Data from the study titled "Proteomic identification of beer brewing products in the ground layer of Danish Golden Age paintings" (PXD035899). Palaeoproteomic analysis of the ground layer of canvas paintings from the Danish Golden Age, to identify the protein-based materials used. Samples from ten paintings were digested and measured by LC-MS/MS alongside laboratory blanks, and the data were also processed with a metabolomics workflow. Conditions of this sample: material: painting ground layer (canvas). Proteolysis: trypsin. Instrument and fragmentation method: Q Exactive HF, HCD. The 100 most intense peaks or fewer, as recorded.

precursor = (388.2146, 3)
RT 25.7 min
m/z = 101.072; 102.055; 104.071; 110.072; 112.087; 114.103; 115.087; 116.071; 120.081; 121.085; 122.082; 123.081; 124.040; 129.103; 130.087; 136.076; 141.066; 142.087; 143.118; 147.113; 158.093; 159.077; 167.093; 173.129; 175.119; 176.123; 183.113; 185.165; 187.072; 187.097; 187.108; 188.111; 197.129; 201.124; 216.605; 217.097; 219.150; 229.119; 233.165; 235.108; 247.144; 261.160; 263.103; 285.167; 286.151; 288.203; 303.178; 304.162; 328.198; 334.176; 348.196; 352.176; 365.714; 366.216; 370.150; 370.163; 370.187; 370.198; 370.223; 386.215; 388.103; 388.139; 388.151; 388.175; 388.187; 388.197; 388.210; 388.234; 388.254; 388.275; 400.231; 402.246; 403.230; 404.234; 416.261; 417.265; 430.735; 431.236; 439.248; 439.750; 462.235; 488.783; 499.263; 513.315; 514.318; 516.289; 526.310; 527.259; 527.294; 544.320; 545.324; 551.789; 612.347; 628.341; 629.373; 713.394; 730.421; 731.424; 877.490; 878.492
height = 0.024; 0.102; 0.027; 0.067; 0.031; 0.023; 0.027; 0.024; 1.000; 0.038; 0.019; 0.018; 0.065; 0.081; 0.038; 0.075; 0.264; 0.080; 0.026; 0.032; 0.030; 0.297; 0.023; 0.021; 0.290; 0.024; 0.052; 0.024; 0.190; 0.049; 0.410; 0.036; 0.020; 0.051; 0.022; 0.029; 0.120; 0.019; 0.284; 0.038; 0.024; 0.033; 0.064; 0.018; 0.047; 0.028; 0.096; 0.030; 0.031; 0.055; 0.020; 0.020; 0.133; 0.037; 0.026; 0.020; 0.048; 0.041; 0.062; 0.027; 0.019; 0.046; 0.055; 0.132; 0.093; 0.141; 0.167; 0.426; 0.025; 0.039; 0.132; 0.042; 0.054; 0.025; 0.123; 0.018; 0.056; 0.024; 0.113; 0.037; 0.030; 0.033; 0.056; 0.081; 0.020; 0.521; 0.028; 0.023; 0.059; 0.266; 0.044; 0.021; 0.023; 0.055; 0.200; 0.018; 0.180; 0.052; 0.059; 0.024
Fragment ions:
175.12	y_1 +R
303.18	y_2 +Q
416.26	y_3 +L
544.32	y_4 +Q
730.42	y_5 +K(cm)
365.71	y_5++
877.49	y_6 +F
439.25	y_6++
488.78	y_7++ +V
187.07	b_2 +GE
158.09	y_1-NH3
285.17	y_2-H2O
286.15	y_2-NH3
526.31	y_4-H2O
527.29	y_4-NH3
713.39	y_5-NH3
159.08	a_2
388.21	prec+++
201.12	int(EV-CO)
219.15	int(VF-CO)
229.12	int(EV)
247.14	int(VF)
334.18	int(FK(cm))
462.24	int(FK(cm)Q)
101.07	immonium Q
102.06	immonium E
112.09	immonium R-NH3
120.08	immonium F
121.09	immonium F isotope
176.12	y_1 isotope
366.22	y_5++ isotope
417.27	y_3 isotope
439.75	y_6++ isotope
545.32	y_4 isotope
731.42	y_5 isotope
878.49	y_6 isotope
Putative IDs:
#1 GEVFK(cm)QLQR (75%)